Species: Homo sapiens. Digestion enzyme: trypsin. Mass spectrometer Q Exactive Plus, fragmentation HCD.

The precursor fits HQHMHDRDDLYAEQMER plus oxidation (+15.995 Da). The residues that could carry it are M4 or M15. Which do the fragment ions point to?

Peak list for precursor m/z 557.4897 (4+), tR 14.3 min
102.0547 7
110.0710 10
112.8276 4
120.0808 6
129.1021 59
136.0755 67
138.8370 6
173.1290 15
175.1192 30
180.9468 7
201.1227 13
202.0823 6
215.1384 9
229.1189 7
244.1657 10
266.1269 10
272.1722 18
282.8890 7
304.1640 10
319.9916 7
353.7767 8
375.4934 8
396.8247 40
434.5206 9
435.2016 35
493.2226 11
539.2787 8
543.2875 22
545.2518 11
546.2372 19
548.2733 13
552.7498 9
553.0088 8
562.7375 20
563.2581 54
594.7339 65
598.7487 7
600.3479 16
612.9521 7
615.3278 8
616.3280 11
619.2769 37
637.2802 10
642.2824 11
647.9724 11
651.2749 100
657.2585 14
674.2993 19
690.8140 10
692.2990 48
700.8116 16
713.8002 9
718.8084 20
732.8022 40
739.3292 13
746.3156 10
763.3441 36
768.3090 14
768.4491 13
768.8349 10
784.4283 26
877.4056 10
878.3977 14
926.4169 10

So it is M4: HQHM(ox)HDRDDLYAEQMER. Putting the modification on M4 matches y4 at 563.2581, b9(2+) at 594.7339 and b10(2+) at 651.2749; putting it on M15 does not.

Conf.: near certain, 99%
Fragment matches: 102.0547: imm(E), 110.0710: imm(H), 136.0755: imm(Y), 175.1192: y1, 201.1227: internal DL-28, 229.1189: internal DL, 266.1269: b2, 304.1640: y2, 396.8247: b9(3+), 434.5206: b10(3+), 435.2016: y3, 545.2518: y4-18, 546.2372: y4-17, 563.2581: y4, 594.7339: b9(2+), 642.2824: b10-18(2+), 651.2749: b10(2+), 674.2993: y5-18, 692.2990: y5, 732.8022: b11(2+), 746.3156: y6-17, 763.3441: y6, 926.4169: y7